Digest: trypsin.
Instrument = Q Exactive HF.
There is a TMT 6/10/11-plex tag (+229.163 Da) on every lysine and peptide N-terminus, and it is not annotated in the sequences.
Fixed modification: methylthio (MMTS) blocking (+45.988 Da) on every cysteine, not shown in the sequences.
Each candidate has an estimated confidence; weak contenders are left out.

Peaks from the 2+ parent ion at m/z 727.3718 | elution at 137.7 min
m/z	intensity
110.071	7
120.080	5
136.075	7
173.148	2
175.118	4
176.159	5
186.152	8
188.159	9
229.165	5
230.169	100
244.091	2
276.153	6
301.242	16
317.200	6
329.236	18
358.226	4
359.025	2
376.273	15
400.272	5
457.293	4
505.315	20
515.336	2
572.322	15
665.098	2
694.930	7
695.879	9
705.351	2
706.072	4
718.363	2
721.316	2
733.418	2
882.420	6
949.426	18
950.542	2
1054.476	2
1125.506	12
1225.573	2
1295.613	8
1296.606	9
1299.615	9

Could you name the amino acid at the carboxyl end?
Lysine [K].

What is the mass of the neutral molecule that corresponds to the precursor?
Subtract 1.00728 from the m/z and multiply the result by 2: 1452.729 Da.

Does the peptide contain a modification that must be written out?
No modifications to list.

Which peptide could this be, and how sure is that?
VAGDCLDEK - 99%

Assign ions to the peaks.
whole tag (230.17) | int AGD (244.09) | a1 (301.24) | b1 (329.24) | y1 (376.27) | b2 (400.27) | b3 (457.29) | y2 (505.32) | b4 (572.32) | precursor-18^2+ (718.36) | b5 (721.32) | y4 (733.42) | y5 (882.42) | b7 (949.43) | y7 (1054.48) | y8 (1125.51)

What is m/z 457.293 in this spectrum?
m/z 457.293 is b3: the first 3 residues (VAG), charge 1+.

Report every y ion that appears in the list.
y1, y2, y4, y5, y7 and y8.

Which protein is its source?
Leucine-rich repeat-containing protein 59 (Lrrc59, Q922Q8, Mus musculus), residues 127 to 135 (not unique: other genes encoding it, 1).